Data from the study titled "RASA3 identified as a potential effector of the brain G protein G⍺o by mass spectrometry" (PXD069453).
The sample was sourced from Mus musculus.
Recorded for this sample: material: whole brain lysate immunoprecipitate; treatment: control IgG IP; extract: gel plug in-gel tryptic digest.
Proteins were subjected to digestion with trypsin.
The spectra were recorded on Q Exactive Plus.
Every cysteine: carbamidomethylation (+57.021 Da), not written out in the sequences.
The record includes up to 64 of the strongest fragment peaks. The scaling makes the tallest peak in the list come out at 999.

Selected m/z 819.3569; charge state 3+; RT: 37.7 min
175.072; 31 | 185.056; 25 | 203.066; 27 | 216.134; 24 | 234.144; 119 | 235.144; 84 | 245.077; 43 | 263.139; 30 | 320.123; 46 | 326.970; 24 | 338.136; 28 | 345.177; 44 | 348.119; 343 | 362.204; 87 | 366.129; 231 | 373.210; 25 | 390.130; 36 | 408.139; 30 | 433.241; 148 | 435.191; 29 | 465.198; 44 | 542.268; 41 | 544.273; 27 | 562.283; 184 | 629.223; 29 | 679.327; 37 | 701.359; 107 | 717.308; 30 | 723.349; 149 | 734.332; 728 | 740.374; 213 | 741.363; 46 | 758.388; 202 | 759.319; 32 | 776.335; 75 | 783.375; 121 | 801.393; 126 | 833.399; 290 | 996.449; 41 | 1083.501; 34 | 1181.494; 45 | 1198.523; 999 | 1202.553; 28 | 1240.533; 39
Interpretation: HQGVM[Oxidation]VGM[Oxidation]GQKDCYVGDEAQSK
Confidence: 0.90
Modifications: oxidation on M5 and oxidation on M8
Formula: C99H158N30O37S3
Backbone bonds with an ion: 7 of 21
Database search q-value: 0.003
Taxon: Mus musculus
Observed mass: 2455.049 Da
Matched peaks: 216.134 -> y2-H2O | 234.144 -> y2 | 345.177 -> y3-NH3 | 362.204 -> y3 | 433.241 -> y4 | 465.198 -> b9 2+ | 544.273 -> y5-H2O | 562.283 -> y5 | 717.308 -> y7-NH3 | 734.332 -> y7 | 833.399 -> y8